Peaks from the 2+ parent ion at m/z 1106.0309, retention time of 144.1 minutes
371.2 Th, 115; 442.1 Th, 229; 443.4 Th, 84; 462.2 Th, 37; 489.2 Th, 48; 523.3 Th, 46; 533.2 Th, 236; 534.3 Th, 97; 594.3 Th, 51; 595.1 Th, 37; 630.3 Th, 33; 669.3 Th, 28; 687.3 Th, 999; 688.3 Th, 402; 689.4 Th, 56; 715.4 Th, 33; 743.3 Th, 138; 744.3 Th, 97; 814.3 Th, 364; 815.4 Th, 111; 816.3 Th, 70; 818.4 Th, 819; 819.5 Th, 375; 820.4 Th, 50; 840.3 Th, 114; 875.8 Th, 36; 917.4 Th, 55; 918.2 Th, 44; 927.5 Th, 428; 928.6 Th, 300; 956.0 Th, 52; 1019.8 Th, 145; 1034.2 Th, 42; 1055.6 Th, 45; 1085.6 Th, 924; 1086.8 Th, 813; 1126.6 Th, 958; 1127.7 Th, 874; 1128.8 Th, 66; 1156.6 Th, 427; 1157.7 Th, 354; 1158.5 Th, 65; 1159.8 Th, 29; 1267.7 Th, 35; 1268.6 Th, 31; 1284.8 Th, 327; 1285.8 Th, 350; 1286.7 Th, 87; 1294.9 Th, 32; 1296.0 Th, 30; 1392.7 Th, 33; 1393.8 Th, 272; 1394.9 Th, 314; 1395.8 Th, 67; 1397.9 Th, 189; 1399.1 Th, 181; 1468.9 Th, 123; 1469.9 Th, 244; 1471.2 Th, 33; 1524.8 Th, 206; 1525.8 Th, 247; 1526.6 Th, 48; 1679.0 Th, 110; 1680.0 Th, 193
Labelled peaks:
y4 489.2
y6 +PT 687.3
y7 +M 818.4
y8 +V 917.4
y10 +PA 1085.6
y11 +A 1156.6
y12 +Q 1284.8
y13 +I 1397.9
y14 +A 1468.9
y16 +PI 1679.0
y16++ 840.3
y17++ +A 875.8
y19++ +QC(cam) 1019.8
b3 +(ac)-MQC(cam) 462.2
b4 +A 533.2
b5 +P 630.3
b6 +I 743.3
b7 +A 814.3
b8 +I 927.5
b9 +Q 1055.6
b10 +A 1126.6
b13 +PAV 1393.8
b14 +M 1524.8
y12-NH3 1267.7
a6 715.4
b4 iso1 534.3
y6 iso1 688.3
b7 iso1 815.4
y7 iso1 819.5
b8 iso1 928.6
y11 iso1 1157.7
y12-NH3 iso1 1268.6
Suggested sequence: (ac)-MQC(cam)APIAIQAPAVMPTGPC(cam)R
Confidence: 99%
Modifications: acetylation on the N-terminus, carbamidomethylation on C3 and carbamidomethylation on C19 | Formula: C93H155N27O27S4 | Theoretical neutral mass: 2210.0469 Da | Mass error: +0.2 ppm | Cleavages seen: 13 of 19 | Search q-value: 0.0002 | Residues whose order the peaks leave open: Q2-C3, P11-A12, P15-T16, G17-R20

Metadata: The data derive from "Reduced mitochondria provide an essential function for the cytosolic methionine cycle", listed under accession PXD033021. Origin (species): Paratrimastix pyriformis. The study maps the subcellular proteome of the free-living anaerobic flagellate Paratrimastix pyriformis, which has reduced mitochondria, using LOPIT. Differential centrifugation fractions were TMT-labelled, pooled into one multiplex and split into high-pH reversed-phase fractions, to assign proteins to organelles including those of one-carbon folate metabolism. The digest was prepared with trypsin. MS instrument: Orbitrap Fusion | fragmentation: CID. Fragments were measured at unit resolution, so match them within 0.5 m/z.